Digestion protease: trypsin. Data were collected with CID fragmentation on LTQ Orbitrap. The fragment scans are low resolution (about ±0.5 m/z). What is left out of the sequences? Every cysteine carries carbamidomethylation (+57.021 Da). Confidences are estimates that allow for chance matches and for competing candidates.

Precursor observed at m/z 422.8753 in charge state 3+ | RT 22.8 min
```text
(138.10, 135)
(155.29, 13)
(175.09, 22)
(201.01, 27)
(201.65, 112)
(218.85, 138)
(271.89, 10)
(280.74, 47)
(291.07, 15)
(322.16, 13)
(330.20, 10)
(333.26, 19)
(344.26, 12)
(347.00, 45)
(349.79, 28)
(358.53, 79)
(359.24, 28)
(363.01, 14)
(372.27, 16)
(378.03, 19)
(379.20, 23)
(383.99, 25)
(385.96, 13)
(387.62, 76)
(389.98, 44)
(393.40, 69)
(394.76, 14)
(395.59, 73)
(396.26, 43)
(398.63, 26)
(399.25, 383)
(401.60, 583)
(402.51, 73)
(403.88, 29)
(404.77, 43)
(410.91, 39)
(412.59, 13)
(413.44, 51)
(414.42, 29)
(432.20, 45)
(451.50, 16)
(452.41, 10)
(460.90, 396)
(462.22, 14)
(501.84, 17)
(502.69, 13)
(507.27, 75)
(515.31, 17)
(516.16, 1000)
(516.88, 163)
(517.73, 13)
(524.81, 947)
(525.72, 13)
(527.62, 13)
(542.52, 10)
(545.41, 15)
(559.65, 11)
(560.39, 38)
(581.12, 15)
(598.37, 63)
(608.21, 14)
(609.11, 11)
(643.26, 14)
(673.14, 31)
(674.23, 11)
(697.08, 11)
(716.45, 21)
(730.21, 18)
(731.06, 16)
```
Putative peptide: SMQGFGVHTFR (confident, 99%)
Modifications: none
Formula: C56H83N17O15S
Calculated mass: 1265.5975 Da
Mass error: +5.2 ppm
Share of listed intensity explained: 31%
Neutral mass: 1265.604 Da
Fragment assignments: 175.09 (y1); 201.01 (b2-H2O); 218.85 (b2); 347.00 (b3); 358.53 (y6++); 432.20 (y7++); 460.90 (y8++); 524.81 (y9++); 716.45 (y6)